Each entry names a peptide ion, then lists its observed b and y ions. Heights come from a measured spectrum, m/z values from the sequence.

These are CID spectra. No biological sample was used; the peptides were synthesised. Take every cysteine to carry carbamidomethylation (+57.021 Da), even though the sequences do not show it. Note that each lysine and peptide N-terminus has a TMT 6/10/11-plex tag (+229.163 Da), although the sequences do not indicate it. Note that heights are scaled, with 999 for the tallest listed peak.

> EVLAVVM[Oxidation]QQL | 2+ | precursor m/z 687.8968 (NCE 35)
260.16=50 [y2]  359.21=33 [b1]  388.22=117 [y3]  458.28=150 [b2]
535.25=466 [y4]  571.37=216 [b3]  634.32=583 [y5]  642.40=300 [b4]
733.39=166 [y6]  741.47=999 [b5]  804.43=133 [y7]  840.54=866 [b6]
917.51=100 [y8]  987.57=416 [b7]  1016.58=17 [y9]  1115.63=150 [b8]

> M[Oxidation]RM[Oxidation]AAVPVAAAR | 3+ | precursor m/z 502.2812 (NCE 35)
175.12=170 [y1]  267.16=100 [b2^2]  292.68=400 [y6^2]  317.19=10 [y3]
340.67=40 [b3^2]  342.21=60 [y7^2]  376.19=120 [b4^2]  377.21=30 [b1]
388.23=180 [y4]  411.71=190 [b5^2]  413.25=20 [y9^2]  461.25=849 [b6^2]
487.30=619 [y5]  509.77=10 [b7^2]  533.31=70 [b2]  559.31=70 [b8^2]
564.82=10 [y11^2]  584.35=999 [y6]  594.83=100 [b9^2]  630.34=430 [b10^2]
665.86=390 [b11^2]  680.34=30 [b3]  683.42=50 [y7]  754.46=60 [y8]
822.42=20 [b5]  825.49=60 [y9]  921.48=90 [b6]  972.53=20 [y10]

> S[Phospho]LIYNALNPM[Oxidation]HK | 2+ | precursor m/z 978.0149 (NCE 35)
376.28=130 [y1]  397.17=30 [b1]  513.33=50 [y2]  623.34=70 [b3]
660.37=20 [y3]  757.42=320 [y4]  779.93=20 [y11^2]  786.40=80 [b4]
790.38=999 [b11^2]  871.47=170 [y5]  900.44=120 [b5]  984.55=30 [y6]
1055.59=70 [y7]  1084.56=110 [b7]  1169.63=80 [y8]  1198.61=220 [b8]
1332.69=140 [y9]  1445.78=40 [y10]  1558.86=40 [y11]  1579.75=40 [b11]

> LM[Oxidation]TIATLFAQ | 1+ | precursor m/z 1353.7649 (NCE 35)
490.29=40 [b2]  591.34=80 [b3]  704.42=270 [b4]  775.46=290 [b5]
876.51=400 [b6]  989.59=569 [b7]  1136.66=999 [b8]  1207.70=859 [b9]

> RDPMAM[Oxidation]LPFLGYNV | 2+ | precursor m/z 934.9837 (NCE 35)
501.30=874 [b2]  652.84=375 [b9^2]  709.38=500 [b10^2]  729.39=125 [b4]
737.89=375 [b11^2]  800.43=250 [b5]  809.42=749 [y7]  819.42=624 [b12^2]
876.44=999 [b13^2]  1060.55=500 [b7]  1304.67=375 [b9]  1368.67=500 [y12]
1417.75=125 [b10]

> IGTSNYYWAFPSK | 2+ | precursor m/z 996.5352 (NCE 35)
343.25=70 [b1]  376.28=170 [y1]  400.28=40 [b2]  463.31=90 [y2]
501.32=50 [b3]  560.36=999 [y3]  588.36=40 [b4]  702.40=170 [b5]
707.43=470 [y4]  778.47=340 [y5]  865.46=290 [b6]  964.55=370 [y6]
1028.53=350 [b7]  1127.61=210 [y7]  1214.60=320 [b8]  1285.64=549 [b9]
1290.67=70 [y8]  1404.71=130 [y9]  1432.71=549 [b10]  1491.75=50 [y10]
1592.79=20 [y11]  1616.79=40 [b12]  1649.82=110 [y12]

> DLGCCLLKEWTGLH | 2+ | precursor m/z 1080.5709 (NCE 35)
326.18=10 [y3]  345.20=50 [b1]  427.23=10 [y4]  458.28=20 [b2]
515.30=40 [b3]  613.31=20 [y5]  675.33=40 [b4]  709.90=30 [b8^2]
742.35=20 [y6]  743.41=50 [y10^2]  774.42=210 [b9^2]  867.46=160 [b10^2]
908.48=190 [y13^2]  917.98=100 [b11^2]  946.49=549 [b12^2]  948.45=90 [b6]
1003.04=999 [b13^2]  1061.53=140 [b7]  1099.61=50 [y7]  1212.69=80 [y8]
1325.78=20 [y9]  1418.79=70 [b8]  1485.81=70 [y10]  1547.83=70 [b9]
1702.86=30 [y12]  1733.91=30 [b10]  1815.94=20 [y13]

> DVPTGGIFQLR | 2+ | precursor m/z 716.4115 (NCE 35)
345.20=599 [b1]  416.26=240 [y3]  444.27=410 [b2]  494.78=10 [y9^2]
541.32=20 [b3]  563.33=40 [y4]  642.37=40 [b4]  676.41=10 [y5]
699.39=30 [b5]  733.44=20 [y6]  756.41=110 [b6]  790.46=60 [y7]
869.49=200 [b7]  891.50=40 [y8]  988.56=999 [y9]  1016.56=70 [b8]
1087.63=260 [y10]  1144.62=90 [b9]  1257.70=70 [b10]

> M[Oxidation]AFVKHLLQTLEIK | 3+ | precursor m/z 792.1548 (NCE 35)
376.28=749 [y1]  489.36=749 [y2]  595.31=500 [b3]  618.40=749 [y3]
651.39=999 [b7^2]  707.94=500 [b8^2]  731.49=500 [y4]  822.49=250 [b10^2]
832.53=500 [y5]  879.03=500 [b11^2]  943.55=999 [b12^2]  960.59=500 [y6]
1000.09=500 [b13^2]  1073.68=749 [y7]

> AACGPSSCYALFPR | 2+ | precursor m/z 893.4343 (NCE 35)
272.17=500 [y2]  301.21=242 [b1]  372.24=242 [b2]  419.24=129 [y3]
532.28=403 [b3]  589.30=274 [b4]  603.36=129 [y5]  627.80=81 [y11^2]
686.35=48 [b5]  707.82=16 [y12^2]  743.33=16 [y13^2]  766.42=145 [y6]
773.38=129 [b6]  860.41=226 [b7]  926.46=387 [y7]  1013.49=129 [y8]
1020.44=161 [b8]  1100.52=64 [y9]  1183.51=145 [b9]  1197.57=435 [y10]
1254.59=790 [y11]  1367.63=338 [b11]  1414.62=387 [y12]  1485.66=403 [y13]
1514.70=999 [b12]  1611.75=64 [b13]

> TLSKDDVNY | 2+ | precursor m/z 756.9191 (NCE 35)
331.22=30 [b1]  444.30=30 [b2]  444.80=30 [b4^2]  502.31=400 [b5^2]
531.33=10 [b3]  559.83=999 [b6^2]  609.36=100 [b7^2]  666.38=220 [b8^2]
982.50=20 [y6]  1069.54=50 [y7]  1118.65=10 [b6]  1182.62=40 [y8]
1217.71=10 [b7]